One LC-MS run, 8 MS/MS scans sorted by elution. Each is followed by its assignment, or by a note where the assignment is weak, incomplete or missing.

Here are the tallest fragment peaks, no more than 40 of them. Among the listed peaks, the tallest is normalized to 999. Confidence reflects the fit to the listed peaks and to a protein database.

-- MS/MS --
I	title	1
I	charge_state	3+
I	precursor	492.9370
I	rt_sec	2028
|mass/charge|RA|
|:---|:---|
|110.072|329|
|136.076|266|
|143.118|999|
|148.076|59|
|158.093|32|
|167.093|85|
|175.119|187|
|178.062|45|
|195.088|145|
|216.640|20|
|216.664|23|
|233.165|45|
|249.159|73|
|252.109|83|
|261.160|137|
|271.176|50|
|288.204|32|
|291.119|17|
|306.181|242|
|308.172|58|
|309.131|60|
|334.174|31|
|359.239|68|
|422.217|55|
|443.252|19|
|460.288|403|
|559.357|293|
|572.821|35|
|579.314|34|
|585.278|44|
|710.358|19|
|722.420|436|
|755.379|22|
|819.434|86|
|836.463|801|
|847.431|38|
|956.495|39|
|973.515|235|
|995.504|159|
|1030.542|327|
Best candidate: (cam)-LYLGHNYVTAIR
Estimated confidence: medium, 75%
Peak assignments: 110.072 imm H; 136.076 imm Y; 143.118 a1; 158.093 y1-NH3; 167.093 internal-GH-CO; 175.119 y1; 195.088 internal-GH; 252.109 internal-HN; 271.176 y2-NH3; 288.204 y2; 306.181 a2; 308.172 internal-LGH; 309.131 internal-GHN; 334.174 b2; 359.239 y3; 422.217 internal-LGHN; 460.288 y4; 559.357 y5; 722.420 y6; 755.379 b6; 819.434 y7-NH3; 836.463 y7; 956.495 y8-NH3; 973.515 y8; 1030.542 y9

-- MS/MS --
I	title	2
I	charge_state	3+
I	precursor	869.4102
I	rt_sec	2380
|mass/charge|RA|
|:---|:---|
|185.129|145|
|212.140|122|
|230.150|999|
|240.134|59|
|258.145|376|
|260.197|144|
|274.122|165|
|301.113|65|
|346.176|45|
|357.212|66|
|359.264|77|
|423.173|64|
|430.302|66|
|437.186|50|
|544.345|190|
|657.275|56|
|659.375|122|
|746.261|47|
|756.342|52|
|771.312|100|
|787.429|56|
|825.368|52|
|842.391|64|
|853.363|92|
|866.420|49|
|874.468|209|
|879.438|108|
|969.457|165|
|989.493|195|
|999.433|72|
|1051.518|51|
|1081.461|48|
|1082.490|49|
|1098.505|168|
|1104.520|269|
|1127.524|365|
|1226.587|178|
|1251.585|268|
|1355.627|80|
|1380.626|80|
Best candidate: (cam)-SIVNNGHSFNVEFDDSQDNAVLK
Estimated confidence: medium, 75%
Peak assignments: 230.150 a2; 240.134 b2-H2O; 258.145 b2; 260.197 y2; 301.113 internal-DNA; 357.212 b3; 359.264 y3; 423.173 internal-NNGH; 430.302 y4; 544.345 y5; 659.375 y6; 787.429 y7; 866.420 b8; 874.468 y8; 989.493 y9; 1104.520 y10; 1127.524 b10; 1226.587 b11; 1251.585 y11; 1355.627 b12; 1380.626 y12

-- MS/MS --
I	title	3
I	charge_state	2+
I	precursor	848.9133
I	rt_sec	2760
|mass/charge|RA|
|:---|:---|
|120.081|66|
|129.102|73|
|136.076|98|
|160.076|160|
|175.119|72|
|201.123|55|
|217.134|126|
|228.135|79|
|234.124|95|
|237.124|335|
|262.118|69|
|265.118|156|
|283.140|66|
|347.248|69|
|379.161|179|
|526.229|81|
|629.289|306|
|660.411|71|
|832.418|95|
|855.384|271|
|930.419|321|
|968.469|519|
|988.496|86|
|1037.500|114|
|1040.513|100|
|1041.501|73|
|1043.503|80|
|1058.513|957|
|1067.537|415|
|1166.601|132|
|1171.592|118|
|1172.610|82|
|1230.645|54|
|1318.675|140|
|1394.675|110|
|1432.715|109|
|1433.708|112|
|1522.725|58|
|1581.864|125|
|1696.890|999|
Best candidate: TYNFLPEYLASTQK plus a sodium ion in place of a proton (+21.982 Da), site not determined
Estimated confidence: low, 40%
Peak assignments: 120.081 imm F; 129.102 y1-H2O; 136.076 imm Y; 237.124 a2; 265.118 b2; 379.161 b3; 526.229 b4; 1058.513 y9; 1171.592 y10; 1318.675 y11; 1432.715 y12; 1433.708 y12 M+1

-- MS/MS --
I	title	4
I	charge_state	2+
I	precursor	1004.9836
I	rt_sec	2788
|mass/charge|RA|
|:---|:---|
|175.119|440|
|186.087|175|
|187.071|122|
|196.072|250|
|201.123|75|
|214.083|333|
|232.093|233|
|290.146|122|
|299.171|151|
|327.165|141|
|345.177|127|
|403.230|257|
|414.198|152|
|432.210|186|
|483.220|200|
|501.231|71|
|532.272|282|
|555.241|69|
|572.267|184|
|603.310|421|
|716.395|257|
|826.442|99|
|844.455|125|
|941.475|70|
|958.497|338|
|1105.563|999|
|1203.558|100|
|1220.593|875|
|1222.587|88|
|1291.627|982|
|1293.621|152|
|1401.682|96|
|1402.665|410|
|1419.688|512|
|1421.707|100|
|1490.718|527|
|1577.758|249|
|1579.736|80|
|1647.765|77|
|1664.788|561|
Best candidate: (cam)-SSLSSAQADFNQLAELDR
Estimated confidence: medium, 70%
Peak assignments: 175.119 y1; 187.071 internal-AD; 201.123 internal-SL; 214.083 b2-H2O; 232.093 b2; 290.146 y2; 327.165 b3-H2O; 345.177 b3; 403.230 y3; 414.198 b4-H2O; 432.210 b4; 501.231 b5-H2O; 532.272 y4; 572.267 b6-H2O; 603.310 y5; 716.395 y6; 826.442 y7-H2O; 844.455 y7; 941.475 y8-NH3; 958.497 y8; 1105.563 y9; 1203.558 y10-NH3; 1220.593 y10; 1291.627 y11; 1401.682 y12-H2O; 1402.665 y12-NH3; 1419.688 y12; 1490.718 y13; 1577.758 y14; 1647.765 y15-NH3; 1664.788 y15

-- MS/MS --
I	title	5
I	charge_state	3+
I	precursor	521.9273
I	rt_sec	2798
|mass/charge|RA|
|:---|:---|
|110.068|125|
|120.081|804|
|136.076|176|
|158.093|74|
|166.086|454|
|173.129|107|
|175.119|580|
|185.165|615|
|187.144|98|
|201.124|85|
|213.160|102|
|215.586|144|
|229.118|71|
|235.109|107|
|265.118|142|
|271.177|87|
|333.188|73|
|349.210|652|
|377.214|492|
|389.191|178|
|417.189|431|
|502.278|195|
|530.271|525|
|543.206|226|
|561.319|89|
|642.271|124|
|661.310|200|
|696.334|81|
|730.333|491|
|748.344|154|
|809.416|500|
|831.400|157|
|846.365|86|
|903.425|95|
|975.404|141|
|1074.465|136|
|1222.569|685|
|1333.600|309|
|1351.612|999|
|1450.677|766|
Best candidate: IVEYLDIGFDTTR and a sodium ion in place of a proton (+21.982 Da), position not fixed by the fragments
Estimated confidence: fairly high, 90%
Peak assignments: 120.081 imm F; 136.076 imm Y; 158.093 y1-NH3; 175.119 y1; 185.165 a2; 201.124 internal-VE-CO; 213.160 b2; 229.118 internal-VE; 377.214 y3; 543.206 internal-EYLD(na); 696.334 y6; 809.416 y7; 1222.569 y10; 1333.600 y11-H2O; 1351.612 y11; 1450.677 y12

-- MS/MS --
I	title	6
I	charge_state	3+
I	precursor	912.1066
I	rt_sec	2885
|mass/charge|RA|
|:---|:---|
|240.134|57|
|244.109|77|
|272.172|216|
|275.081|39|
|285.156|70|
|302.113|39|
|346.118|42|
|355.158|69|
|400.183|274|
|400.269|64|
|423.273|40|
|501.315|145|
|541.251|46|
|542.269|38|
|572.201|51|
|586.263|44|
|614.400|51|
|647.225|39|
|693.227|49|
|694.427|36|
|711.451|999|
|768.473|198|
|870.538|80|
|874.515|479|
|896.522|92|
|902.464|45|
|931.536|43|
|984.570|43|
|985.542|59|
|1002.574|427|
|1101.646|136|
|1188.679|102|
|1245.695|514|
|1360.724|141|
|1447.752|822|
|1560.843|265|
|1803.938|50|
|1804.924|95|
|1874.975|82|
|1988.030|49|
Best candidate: (cam)-GGLDWC(cam)NAGWLSDGSVQYPITKPR
Estimated confidence: medium, 70%
Peak assignments: 244.109 internal-GW; 272.172 y2; 275.081 internal-C(cam)N; 285.156 b3; 302.113 internal-DW; 346.118 internal-C(cam)NA; 400.183 b4; 400.269 y3; 501.315 y4; 586.263 b5; 614.400 y5; 694.427 y6-NH3; 711.451 y6; 874.515 y7; 984.570 y8-H2O; 985.542 y8-NH3; 1002.574 y8; 1101.646 y9; 1188.679 y10; 1245.695 y11; 1360.724 y12; 1447.752 y13; 1560.843 y14; 1803.938 y16; 1874.975 y17

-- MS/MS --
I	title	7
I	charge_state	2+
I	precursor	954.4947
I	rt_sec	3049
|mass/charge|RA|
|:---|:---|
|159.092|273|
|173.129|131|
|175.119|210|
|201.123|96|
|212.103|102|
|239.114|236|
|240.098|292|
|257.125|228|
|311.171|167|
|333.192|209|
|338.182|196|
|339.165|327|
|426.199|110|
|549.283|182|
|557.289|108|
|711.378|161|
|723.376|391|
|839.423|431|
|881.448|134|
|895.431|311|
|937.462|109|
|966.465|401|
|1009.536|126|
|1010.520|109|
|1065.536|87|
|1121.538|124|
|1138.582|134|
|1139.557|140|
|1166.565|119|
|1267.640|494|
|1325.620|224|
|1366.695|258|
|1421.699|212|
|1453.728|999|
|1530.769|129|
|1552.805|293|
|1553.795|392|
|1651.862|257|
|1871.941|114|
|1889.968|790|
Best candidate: QQVVSVEEALLATGQWK + a sodium ion in place of a proton (+21.982 Da) (site open)
Estimated confidence: low, 40%
Peak assignments: 159.092 imm W; 239.114 b2-H2O; 240.098 b2-NH3; 257.125 b2; 333.192 y2; 338.182 b3-H2O; 339.165 b3-NH3; 1138.582 y10; 1267.640 y11; 1366.695 y12; 1453.728 y13; 1552.805 y14; 1553.795 y14 M+1; 1651.862 y15

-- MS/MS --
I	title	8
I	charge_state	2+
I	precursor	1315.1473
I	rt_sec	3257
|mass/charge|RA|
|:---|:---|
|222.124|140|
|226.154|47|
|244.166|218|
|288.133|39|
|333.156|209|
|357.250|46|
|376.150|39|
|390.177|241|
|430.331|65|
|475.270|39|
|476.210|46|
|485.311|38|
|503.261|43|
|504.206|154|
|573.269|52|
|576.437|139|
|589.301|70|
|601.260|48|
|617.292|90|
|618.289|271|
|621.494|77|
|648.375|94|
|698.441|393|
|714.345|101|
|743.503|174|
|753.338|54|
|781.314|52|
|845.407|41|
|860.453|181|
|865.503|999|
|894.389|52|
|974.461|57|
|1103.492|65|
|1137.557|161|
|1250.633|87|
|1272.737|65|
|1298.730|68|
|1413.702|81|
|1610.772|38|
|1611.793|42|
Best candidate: (cam)-FQGLDLNEELYLGGYPDYGAIPK
Estimated confidence: medium, 75%
Peak assignments: 226.154 y2-H2O; 244.166 y2; 333.156 b2; 357.250 y3; 376.150 internal-YPD; 390.177 b3; 485.311 y5; 503.261 b4; 504.206 internal-PDYGA; 601.260 b5-NH3; 617.292 internal-PDYGAI; 618.289 b5; 648.375 y6; 714.345 b6-NH3; 845.407 b7; 860.453 y8; 974.461 b8; 1103.492 b9; 1137.557 y11; 1250.633 y12; 1413.702 y13

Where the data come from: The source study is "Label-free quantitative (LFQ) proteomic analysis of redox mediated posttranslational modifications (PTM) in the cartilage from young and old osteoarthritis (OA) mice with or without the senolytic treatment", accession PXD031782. The sample originates from Mus musculus. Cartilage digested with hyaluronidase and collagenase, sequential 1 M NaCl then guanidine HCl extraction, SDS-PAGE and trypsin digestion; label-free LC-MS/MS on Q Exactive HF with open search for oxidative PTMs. Conditions of this sample: strain: C57BL/6; material: knee joint cartilage; health: osteoarthritis (anterior cruciate ligament transection). The protease here was trypsin. Analysis was carried out on Q Exactive HF.